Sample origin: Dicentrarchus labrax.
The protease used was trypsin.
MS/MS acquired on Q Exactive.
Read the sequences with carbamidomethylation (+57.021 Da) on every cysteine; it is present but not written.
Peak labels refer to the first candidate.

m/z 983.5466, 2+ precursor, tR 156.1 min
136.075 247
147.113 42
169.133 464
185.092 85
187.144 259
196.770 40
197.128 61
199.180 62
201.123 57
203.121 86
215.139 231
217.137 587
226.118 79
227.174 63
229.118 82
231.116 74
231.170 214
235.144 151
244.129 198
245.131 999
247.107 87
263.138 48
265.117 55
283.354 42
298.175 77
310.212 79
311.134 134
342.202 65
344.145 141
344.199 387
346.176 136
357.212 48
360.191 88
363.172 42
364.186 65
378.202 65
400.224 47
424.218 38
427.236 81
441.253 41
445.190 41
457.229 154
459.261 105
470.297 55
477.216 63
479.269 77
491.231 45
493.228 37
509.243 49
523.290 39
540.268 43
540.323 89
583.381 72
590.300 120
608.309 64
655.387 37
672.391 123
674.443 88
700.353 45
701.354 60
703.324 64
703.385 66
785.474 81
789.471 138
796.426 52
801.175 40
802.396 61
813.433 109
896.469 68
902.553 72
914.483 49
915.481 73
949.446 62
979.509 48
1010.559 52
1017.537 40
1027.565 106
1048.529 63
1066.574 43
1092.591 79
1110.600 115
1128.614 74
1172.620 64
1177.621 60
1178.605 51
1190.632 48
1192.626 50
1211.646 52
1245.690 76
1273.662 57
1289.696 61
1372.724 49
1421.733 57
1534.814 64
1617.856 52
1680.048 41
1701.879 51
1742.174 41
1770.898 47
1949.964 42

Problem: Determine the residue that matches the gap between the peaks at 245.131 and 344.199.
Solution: Gap: 99.068 | Match: valine (V) | Residue mass: 99.068

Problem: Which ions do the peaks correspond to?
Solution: 136.075 = imm. Y; 217.137 = a2; 231.170 = y2; 245.131 = b2; 342.202 = internal DLI; 344.145 = internal IDD; 344.199 = b3; 346.176 = internal VYT-H2O; 357.212 = internal IDK; 360.191 = internal YTI-H2O; 364.186 = internal VYT; 378.202 = internal YTI; 445.190 = internal TIDD; 457.229 = internal IDDL; 470.297 = internal LIDK; 493.228 = internal YTID; 590.300 = b5-H2O; 608.309 = b5; 674.443 = y6; 703.385 = b6-H2O; 789.471 = y7; 902.553 = y8; 1177.621 = b10; 1245.690 = y11

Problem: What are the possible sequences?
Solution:
  LMVYTIDDLIDKLTTLV 99%

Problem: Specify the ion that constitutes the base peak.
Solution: The m/z 245.131 peak is b2, meaning the first 2 residues (LM), charge 1+.

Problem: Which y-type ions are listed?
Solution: y2, y6, y7, y8 and y11.

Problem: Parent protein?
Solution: Palmitoyl-protein thioesterase ABHD10, mitochondrial (A0A8P4KE15), residues 298 to 314; number of other genes with the same peptide: 1.